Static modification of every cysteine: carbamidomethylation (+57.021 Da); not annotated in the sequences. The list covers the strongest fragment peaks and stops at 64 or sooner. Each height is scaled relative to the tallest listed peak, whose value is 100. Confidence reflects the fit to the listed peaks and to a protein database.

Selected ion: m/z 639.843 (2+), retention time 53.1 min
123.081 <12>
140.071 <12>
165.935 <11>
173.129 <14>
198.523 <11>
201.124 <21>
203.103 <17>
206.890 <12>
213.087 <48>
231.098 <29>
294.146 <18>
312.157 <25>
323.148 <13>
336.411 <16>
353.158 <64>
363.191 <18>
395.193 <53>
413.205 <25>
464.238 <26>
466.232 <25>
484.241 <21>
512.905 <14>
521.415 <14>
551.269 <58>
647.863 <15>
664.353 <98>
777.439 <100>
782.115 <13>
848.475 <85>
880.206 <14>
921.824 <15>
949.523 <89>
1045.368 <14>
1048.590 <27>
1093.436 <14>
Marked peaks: 173.129 -> internal TV-28, 201.124 -> internal TV, 203.103 -> a2, 213.087 -> b2-18, 231.098 -> b2, 312.157 -> b3-18, 363.191 -> y3, 413.205 -> b4-18, 464.238 -> y4, 484.241 -> b5-18, 551.269 -> y5, 664.353 -> y6, 777.439 -> y7, 848.475 -> y8, 949.523 -> y9, 1048.590 -> y10
What it could be:
* ETVTAILSTTDK (99%)
Modifications: none
Bond coverage: 8 of 11
Source protein: 26S proteasome regulatory subunit RPN2, putative (PBANKA_1329700, A0A509ANM5)
Taxon: Plasmodium berghei
Residues whose order the peaks leave open: E1-T2, T10-K12

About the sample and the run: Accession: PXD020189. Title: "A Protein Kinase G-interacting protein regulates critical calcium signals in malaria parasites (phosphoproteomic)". Sample organism: Plasmodium berghei ANKA. Sample conditions: strain: ANKA. Proteolytic enzyme: trypsin. MS used: Orbitrap Fusion Lumos.